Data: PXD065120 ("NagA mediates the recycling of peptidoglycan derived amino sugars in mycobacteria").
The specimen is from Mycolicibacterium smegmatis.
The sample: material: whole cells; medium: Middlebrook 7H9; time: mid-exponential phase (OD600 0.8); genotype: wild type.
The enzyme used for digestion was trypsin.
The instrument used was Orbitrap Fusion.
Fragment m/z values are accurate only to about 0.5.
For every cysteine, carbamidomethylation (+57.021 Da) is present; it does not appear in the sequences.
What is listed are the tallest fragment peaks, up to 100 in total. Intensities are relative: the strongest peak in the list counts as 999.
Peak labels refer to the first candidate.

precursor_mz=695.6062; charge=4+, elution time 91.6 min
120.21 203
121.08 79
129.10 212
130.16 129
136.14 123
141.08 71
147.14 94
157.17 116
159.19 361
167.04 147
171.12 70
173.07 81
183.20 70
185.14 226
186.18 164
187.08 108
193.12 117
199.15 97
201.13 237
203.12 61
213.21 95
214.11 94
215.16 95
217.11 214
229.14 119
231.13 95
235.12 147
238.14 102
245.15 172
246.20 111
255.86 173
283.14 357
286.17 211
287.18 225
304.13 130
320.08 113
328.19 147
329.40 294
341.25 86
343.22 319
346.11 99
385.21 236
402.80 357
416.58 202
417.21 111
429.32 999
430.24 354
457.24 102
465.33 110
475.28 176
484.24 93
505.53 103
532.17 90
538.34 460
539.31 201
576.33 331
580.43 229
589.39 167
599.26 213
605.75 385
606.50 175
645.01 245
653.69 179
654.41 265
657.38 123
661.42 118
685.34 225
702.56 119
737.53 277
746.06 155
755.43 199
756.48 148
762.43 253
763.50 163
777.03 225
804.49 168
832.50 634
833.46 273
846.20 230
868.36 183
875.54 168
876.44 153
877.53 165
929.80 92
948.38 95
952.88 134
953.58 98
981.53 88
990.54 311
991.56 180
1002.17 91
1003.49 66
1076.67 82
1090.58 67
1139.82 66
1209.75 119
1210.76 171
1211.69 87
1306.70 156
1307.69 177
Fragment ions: 147.14 -> y(1), 429.32 -> y(4), 215.16 -> y(4)++, 576.33 -> y(5), 762.43 -> y(6), 875.54 -> y(7), 990.54 -> y(8), 304.13 -> b(2), 201.13 -> b(3)++, 538.34 -> b(4), 685.34 -> b(5), 343.22 -> b(5)++, 832.50 -> b(6), 465.33 -> b(7)++, 589.39 -> b(9)++, 1306.70 -> b(10), 702.56 -> b(11)++, 746.06 -> b(12)++, 846.20 -> b(14)++, 952.88 -> b(16)++, 129.10 -> y(1)-H2O, 286.17 -> b(2)-H2O, 287.18 -> b(2)-NH3, 657.38 -> a(5), 159.19 -> W immonium, 430.24 -> y(4) iso1, 539.31 -> b(4) iso1, 763.50 -> y(6) iso1, 833.46 -> b(6) iso1, 991.56 -> y(8) iso1
Interpretation: FRPHFFPFTEPSAEVDIWFPGKK (99%)
PTMs: none; Formula: C137H187N31O32; Theoretical neutral mass: 2778.3958 Da; Precursor mass error: -0.1 ppm; Explained intensity: 42%; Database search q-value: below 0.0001; Protein's organism: Mycolicibacterium smegmatis; Precursor neutral mass: 2778.396 Da